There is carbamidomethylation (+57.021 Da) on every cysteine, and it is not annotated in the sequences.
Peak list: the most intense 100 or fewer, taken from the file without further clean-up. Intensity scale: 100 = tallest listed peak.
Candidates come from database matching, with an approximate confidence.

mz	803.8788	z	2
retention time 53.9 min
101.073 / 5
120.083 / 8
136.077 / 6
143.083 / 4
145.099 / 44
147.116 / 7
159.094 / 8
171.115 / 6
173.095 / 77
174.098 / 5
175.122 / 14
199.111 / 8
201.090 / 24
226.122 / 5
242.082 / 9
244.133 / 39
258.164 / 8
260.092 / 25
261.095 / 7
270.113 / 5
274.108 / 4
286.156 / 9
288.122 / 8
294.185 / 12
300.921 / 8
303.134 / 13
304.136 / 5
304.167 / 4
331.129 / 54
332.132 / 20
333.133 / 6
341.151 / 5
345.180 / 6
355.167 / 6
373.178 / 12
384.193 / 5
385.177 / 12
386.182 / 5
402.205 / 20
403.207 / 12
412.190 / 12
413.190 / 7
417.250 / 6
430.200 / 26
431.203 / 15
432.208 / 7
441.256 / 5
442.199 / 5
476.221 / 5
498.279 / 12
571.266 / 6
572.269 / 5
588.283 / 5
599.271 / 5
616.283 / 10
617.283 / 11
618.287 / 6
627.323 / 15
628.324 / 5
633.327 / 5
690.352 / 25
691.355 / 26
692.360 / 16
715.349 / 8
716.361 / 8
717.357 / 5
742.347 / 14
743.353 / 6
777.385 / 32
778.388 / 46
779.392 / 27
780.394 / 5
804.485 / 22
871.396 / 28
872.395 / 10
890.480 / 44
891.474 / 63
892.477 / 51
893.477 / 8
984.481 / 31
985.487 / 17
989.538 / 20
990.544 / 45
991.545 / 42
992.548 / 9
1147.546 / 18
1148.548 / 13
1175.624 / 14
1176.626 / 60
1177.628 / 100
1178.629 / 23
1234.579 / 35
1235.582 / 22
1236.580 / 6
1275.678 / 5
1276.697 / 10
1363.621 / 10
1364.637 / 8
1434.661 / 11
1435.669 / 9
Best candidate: TAAESYLEDEGFFK, probability 99%
Chemical formula: C73H103N15O26
Calculated monoisotopic mass: 1605.7199 Da
Precursor error: +14.4 ppm
Cleavages seen: 12 of 13
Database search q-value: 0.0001
Precursor neutral mass: 1605.743 Da
Order not shown by the fragments: T1-A2
Peak annotations: 147.116 y1; 294.185 y2; 441.256 y3; 498.279 y4; 627.323 y5; 742.347 y6; 871.396 y7; 984.481 y8; 1147.546 y9; 1234.579 y10; 1363.621 y11; 1434.661 y12; 173.095 b2; 244.133 b3; 373.178 b4; 226.122 b3-H2O; 355.167 b4-H2O; 442.199 b5-H2O; 145.099 a2; 345.180 a4; 270.113 int(AES-H2O); 288.122 int(AES); 120.083 immonium F; 136.077 immonium Y; 174.098 b2 iso1; 628.324 y5 iso1; 743.353 y6 iso1; 872.395 y7 iso1; 985.487 y8 iso1; 1148.548 y9 iso1; 1235.582 y10 iso1; 1236.580 y10 iso2; 1435.669 y12 iso1
Likely also present: GSDAVWVLSGSEIER [z=2] - 175.122 y1; 260.092 b3; 304.167 y2; 331.129 b4; 417.250 y3; 430.200 b5; 616.283 b6; 633.327 y5; 690.352 y6; 715.349 b7; 777.385 y7; 989.538 y9; 1175.624 y10

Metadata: Sample details: material: bacterial cells; medium: meat simulation medium; time: exponential growth phase. Peptides were produced with trypsin as the protease. The instrument was Q Exactive HF-X, and the fragmentation method was HCD.